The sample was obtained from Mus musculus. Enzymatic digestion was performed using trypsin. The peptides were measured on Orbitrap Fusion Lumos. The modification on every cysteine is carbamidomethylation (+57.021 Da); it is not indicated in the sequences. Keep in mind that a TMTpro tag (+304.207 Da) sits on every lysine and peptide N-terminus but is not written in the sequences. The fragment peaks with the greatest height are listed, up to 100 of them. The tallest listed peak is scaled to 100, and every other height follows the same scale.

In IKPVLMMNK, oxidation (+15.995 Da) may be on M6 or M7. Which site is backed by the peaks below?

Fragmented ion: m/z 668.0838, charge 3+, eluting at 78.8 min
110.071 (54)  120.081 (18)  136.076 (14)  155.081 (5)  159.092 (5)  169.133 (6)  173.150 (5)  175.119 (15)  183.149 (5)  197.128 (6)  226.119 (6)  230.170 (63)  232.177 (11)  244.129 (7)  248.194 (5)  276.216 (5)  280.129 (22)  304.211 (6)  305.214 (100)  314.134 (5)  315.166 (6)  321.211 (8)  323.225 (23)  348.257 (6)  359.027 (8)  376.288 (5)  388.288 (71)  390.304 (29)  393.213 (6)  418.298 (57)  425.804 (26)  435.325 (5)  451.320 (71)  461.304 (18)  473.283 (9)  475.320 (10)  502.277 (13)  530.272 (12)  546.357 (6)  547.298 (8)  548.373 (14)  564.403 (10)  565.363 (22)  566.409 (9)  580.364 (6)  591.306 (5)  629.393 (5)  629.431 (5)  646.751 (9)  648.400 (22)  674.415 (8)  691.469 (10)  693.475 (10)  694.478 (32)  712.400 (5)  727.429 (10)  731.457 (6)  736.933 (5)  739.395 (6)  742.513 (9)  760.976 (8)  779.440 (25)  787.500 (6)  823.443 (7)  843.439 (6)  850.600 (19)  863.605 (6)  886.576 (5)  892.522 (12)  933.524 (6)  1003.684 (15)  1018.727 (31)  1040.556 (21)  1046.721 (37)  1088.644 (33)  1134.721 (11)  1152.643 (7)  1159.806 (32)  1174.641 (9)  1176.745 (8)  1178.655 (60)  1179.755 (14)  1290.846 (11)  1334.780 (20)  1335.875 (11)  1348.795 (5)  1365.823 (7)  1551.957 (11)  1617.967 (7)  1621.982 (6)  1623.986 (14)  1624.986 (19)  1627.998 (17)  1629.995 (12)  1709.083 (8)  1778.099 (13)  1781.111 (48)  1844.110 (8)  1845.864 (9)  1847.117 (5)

Evidence: y3+ at 712.400 and b6+ at 1290.846. Fits M7. Does not fit M6. So it is M7: IKPVLMM[Oxidation]NK.

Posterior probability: 0.98
Fragment matches: whole tag (305.214), a1+ (390.304), b1+ (418.298), b2++ (425.804), y1+ (451.320), y2+ (565.363), int(KPV) (629.431), p-CH4SO+++ (646.751), y3-CH4SO+ (648.400), y3+ (712.400), int(KPVL) (742.513), y4-CH4SO+ (779.440), y4+ (843.439), b2+ (850.600), y5-CH4SO+ (892.522), a4+ (1018.727), b4+ (1046.721), y7-CH4SO+ (1088.644), y7+ (1152.643), b5+ (1159.806), b6+ (1290.846)